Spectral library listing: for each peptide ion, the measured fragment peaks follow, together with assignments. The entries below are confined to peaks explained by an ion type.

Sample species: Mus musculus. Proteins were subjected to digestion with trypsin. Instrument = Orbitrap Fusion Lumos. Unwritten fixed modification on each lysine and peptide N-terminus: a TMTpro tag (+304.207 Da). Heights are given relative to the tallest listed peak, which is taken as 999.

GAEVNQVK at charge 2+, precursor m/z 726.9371
201.086	23	internal AE
243.109	64	internal NQ
305.214	296	cleaved tag
334.241	30	a1
342.177	56	internal VNQ
362.236	293	b1
405.278	189	a2
433.273	300	b2
451.320	999	y1
534.320	178	a3
550.389	432	y2
562.315	974	b3
633.389	154	a4
660.435	42	y3-H2O
661.384	496	b4
678.447	235	y3
717.931	76	prec-H2O 2+
747.432	61	a5
775.428	497	b5
792.486	449	y4
874.531	25	y5-NH3
875.490	176	a6
885.472	25	b6-H2O
891.557	230	y5
903.486	853	b6
974.558	119	a7
985.532	41	b7-NH3
1002.554	525	b7
1091.636	69	y7
How sure: very strong

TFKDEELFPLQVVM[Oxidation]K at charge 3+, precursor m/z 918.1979
120.081	63	imm F
305.214	394	cleaved tag
339.202	295	internal PLQ
406.260	68	b1
438.271	111	internal PLQV
451.319	578	y1
534.357	359	y2-CH4SO
598.355	237	y2
633.425	382	y3-CH4SO
697.423	286	y3
732.493	247	y4-CH4SO
858.479	94	b9 2+
860.551	103	y5-CH4SO
973.636	102	y6-CH4SO
1070.685	256	y7-CH4SO
1100.659	189	b4
1134.681	83	y7
1229.702	124	b5
1330.748	62	a6
1358.742	999	b6
1443.836	167	a7
1471.831	733	b7
1590.901	187	a8
1618.896	607	b8
How sure: very strong

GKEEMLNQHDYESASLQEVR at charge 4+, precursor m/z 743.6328
110.071	801	imm H
136.076	75	imm Y
175.119	322	y1
253.093	224	internal HD
257.160	71	y2-NH3
274.187	496	y2
305.214	150	cleaved tag
397.772	97	b2 2+
403.230	96	y3
495.194	83	internal NQHD
531.290	96	y4
644.369	73	y5
731.405	320	y6
761.419	103	b8-NH3 2+
772.860	73	y13-NH3 2+
802.443	269	y7
889.474	776	y8
923.580	120	b3
1000.502	110	y9-H2O
1018.515	606	y9
1052.623	465	b4
1181.579	999	y10
1183.663	657	b5
1268.754	110	a6
1296.606	930	y11
1296.750	513	b6
1410.793	568	b7
1433.663	451	y12
1486.257	101	prec 2+
1510.852	180	a8
1538.849	487	b8
1790.935	535	b10
1953.998	120	b11
2083.038	134	b12
2152.063	93	b13-H2O
2310.145	71	b15-H2O
How sure: very strong

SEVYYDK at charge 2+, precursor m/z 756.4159
136.075	28	imm Y
305.214	445	cleaved tag
364.253	62	a1
392.246	288	b1
451.320	999	y1
493.294	133	a2
503.276	29	b2-H2O
521.289	665	b2
566.346	300	y2
592.362	232	a3
602.344	26	b3-H2O
620.357	624	b3
729.410	349	y3
765.417	33	b4-H2O
783.420	567	b4
892.472	375	y4
918.487	106	a5
946.482	185	b5
991.541	140	y5
1061.510	420	b6
1120.579	71	y6
How sure: very strong